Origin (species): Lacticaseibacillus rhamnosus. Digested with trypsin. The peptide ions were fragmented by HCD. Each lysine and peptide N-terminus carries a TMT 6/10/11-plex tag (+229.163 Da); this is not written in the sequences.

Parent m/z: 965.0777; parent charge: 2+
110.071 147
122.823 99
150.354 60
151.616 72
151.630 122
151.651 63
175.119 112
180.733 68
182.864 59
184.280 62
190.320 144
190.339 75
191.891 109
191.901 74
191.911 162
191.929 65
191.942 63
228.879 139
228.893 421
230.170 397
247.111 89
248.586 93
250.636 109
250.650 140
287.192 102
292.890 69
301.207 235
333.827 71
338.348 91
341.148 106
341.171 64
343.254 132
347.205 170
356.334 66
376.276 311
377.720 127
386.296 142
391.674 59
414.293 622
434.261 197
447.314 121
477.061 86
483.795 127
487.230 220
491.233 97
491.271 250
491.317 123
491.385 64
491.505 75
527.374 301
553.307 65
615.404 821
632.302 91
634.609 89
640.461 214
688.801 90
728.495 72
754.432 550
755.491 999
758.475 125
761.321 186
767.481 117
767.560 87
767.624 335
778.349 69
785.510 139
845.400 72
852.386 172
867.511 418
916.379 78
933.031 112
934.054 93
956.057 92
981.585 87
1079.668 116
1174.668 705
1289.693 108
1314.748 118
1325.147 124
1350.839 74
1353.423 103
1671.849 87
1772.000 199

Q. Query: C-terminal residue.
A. Residue: lysine (K).

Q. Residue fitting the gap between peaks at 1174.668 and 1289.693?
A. Taking the difference yields 115.025, in agreement with aspartate (D), residue mass 115.027.

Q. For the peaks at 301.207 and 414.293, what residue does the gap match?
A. gap=113.086; residue=leucine or isoleucine (L/I); residue mass=113.084

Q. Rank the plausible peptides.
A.
1. AILLDPEYGLPAAK (confidence 99%)

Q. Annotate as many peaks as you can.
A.
mz,ion
230.170,tag ion
301.207,b1
376.276,y1
386.296,a2
414.293,b2
447.314,y2
527.374,b3
615.404,y4
640.461,b4
728.495,y5
755.491,b5
785.510,y6
981.585,b7
1174.668,y9
1289.693,y10
1314.748,b10

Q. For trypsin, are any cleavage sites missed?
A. No missed cleavages.

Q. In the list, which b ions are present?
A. b1, b2, b3, b4, b5, b7 and b10.